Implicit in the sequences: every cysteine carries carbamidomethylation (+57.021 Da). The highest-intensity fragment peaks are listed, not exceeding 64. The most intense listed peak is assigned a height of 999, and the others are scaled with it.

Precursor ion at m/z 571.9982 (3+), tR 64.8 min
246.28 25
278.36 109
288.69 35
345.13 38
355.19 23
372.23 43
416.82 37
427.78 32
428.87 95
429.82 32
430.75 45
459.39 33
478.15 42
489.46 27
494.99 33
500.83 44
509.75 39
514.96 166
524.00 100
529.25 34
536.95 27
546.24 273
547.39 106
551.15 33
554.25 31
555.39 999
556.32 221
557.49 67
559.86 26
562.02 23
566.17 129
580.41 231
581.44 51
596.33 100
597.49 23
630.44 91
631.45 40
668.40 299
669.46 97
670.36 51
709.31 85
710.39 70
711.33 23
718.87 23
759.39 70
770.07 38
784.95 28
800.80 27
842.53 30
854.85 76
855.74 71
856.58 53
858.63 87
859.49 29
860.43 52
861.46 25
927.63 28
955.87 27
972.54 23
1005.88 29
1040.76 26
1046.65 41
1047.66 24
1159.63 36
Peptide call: RTAPGIYTWLPLGLR
Certainty: 0.99
Lower-ranked matches: none found
Mods: none
Formula: C81H128N22O19
Precursor error: +0.1 ppm
Bond coverage: 6 of 14
Taxon: Cutibacterium granulosum
Ions assigned: 278.36 y5++ | 345.13 y3 | 427.78 y7++ | 430.75 b8++ | 514.96 b9-H2O++ | 524.00 b9++ | 555.39 y5 | 556.32 y5 isotope | 559.86 y9++ | 566.17 prec-H2O+++ | 580.41 b10++ | 596.33 b6 | 597.49 b6 isotope | 668.40 y6 | 669.46 y6 isotope | 759.39 b7 | 860.43 b8 | 861.46 b8 isotope | 1046.65 b9 | 1047.66 b9 isotope | 1159.63 b10

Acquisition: Taxon: Cutibacterium granulosum DSM 20700. The proteins underwent trypsin digestion. The instrument in this experiment was Orbitrap Fusion Lumos; ions were fragmented by CID. Low-resolution MS/MS; allow 0.5 m/z on fragment masses.